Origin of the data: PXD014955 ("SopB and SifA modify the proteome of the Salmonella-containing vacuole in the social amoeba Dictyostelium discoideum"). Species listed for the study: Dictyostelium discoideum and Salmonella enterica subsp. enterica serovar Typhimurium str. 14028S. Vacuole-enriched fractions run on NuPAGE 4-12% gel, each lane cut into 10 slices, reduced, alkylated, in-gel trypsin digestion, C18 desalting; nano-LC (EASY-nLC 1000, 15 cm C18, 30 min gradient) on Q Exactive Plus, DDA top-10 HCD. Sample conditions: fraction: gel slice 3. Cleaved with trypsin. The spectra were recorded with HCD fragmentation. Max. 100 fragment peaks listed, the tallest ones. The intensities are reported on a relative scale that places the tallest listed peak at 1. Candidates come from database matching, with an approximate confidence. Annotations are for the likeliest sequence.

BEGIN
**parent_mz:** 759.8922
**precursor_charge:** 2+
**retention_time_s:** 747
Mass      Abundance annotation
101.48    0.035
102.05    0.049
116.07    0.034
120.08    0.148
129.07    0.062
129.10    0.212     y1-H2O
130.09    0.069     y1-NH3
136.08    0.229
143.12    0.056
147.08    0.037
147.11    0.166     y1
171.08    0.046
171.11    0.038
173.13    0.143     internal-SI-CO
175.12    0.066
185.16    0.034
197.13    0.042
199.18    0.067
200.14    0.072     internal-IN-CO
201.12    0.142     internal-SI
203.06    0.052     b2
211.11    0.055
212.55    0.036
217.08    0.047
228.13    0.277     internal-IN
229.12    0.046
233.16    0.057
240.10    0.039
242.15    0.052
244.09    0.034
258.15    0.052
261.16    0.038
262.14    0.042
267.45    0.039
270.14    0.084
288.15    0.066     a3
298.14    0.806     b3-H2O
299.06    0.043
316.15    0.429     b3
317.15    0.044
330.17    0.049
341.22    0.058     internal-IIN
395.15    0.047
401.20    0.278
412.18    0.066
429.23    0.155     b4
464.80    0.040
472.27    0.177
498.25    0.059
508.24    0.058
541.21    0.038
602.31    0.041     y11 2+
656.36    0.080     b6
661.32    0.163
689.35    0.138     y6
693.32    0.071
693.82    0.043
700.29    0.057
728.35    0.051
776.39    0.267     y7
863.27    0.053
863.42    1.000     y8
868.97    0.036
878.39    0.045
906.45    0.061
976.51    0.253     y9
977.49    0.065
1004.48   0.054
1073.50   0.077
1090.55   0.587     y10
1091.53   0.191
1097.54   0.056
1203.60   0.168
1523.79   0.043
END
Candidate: DSIINISSSNNNIK
Probability: 99%
Could also be: none
Elemental formula: C62H107N19O25 | Calculated monoisotopic mass: 1517.7686 Da | Precursor mass error: +0.9 ppm | Cleavages seen: 8 of 13 | Protein's organism: Dictyostelium discoideum | Measured neutral mass: 1517.770 Da